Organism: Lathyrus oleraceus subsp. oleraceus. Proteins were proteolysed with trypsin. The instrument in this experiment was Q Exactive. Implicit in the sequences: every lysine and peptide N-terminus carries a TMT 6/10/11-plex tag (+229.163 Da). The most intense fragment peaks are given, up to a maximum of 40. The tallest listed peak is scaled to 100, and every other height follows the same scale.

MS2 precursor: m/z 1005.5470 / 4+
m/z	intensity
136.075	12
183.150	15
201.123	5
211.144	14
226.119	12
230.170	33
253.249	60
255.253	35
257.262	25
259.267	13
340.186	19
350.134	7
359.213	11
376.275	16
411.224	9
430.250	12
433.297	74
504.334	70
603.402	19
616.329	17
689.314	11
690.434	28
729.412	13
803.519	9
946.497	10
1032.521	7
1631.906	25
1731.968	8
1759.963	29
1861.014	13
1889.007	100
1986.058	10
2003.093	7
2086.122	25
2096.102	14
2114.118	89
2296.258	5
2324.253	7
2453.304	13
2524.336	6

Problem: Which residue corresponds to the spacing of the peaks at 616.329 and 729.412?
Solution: The difference is 113.083, which corresponds to leucine or isoleucine (L/I), residue mass 113.084.

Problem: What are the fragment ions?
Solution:
- 376.275: y1 +K
- 433.297: y2 +G
- 504.334: y3 +A
- 603.402: y4 +V
- 690.434: y5 +S
- 803.519: y6 +L
- 359.213: b1 +E
- 430.250: b2 +A
- 616.329: b3 +W
- 729.412: b4 +L
- 1032.521: b7 +TDS
- 1631.906: b10 +IEK
- 1759.963: b11 +Q
- 1889.007: b12 +E
- 1986.058: b13 +P
- 2114.118: b14 +Q
- 2324.253: b16 +PL
- 2453.304: b17 +E
- 2524.336: b18 +A
- 2096.102: b14-H2O
- 1731.968: a11
- 1861.014: a12
- 2086.122: a14
- 2296.258: a16
- 183.150: internal PL-CO
- 201.123: internal SI
- 211.144: internal PL
- 226.119: internal PQ
- 340.186: internal PLE
- 350.134: internal AYD
- 411.224: internal PLEA
- 689.314: internal PLEAYD
- 136.075: imm(Y)
- 230.170: cleaved tag

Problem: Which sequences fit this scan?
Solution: EAWLTDSIEKQEPQPLEAYDLVSDLSVAGK
Posterior probability: 99%